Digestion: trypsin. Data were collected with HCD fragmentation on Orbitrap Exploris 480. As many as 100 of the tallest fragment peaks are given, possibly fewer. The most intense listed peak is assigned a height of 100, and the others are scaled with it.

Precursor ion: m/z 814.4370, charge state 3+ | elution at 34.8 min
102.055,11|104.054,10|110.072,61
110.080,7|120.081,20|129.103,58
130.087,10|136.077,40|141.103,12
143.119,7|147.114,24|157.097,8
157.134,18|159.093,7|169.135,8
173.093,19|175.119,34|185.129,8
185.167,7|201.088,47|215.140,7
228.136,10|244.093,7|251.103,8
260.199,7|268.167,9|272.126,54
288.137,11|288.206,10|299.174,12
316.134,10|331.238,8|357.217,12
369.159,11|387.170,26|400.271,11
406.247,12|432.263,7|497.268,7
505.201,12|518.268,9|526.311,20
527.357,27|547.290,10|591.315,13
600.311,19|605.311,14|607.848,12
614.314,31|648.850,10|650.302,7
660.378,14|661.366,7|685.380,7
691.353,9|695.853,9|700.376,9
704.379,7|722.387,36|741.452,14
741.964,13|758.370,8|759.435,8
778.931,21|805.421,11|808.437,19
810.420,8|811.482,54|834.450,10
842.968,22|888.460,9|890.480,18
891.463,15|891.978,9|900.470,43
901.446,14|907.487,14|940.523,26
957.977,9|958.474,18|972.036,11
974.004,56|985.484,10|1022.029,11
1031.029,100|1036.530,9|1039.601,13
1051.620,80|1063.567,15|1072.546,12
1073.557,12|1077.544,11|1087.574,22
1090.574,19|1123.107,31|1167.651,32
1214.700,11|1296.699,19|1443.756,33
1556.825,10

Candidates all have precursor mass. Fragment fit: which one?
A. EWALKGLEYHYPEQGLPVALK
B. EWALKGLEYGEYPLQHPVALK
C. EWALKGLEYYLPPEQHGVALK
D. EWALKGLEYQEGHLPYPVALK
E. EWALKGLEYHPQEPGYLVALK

A = EWALKGLEYHYPEQGLPVALK.

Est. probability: 0.99
Identified fragments: a1 = 102.055; H immonium = 110.072; y1-H2O = 129.103; y1-NH3 = 130.087; Y immonium = 136.077; y1 = 147.114; W immonium = 159.093; y2 = 260.199; internal GLP = 268.167; a2 = 288.137; internal QGL = 299.174; b2 = 316.134; y3 = 331.238; b3-H2O = 369.159; b3 = 387.170; y10²⁺ = 526.311; y5 = 527.357; b10-H2O²⁺ = 605.311; y11²⁺ = 607.848; b10²⁺ = 614.314; b6 = 685.380; b11²⁺ = 695.853; prec-H2O³⁺ = 808.437; b15²⁺ = 901.446; y16²⁺ = 907.487; b16²⁺ = 957.977; b16²⁺ 13C = 958.474; y10 = 1051.620; y19²⁺ = 1063.567; b9-H2O = 1072.546; b9-NH3 = 1073.557; b9 = 1090.574; y11 = 1214.700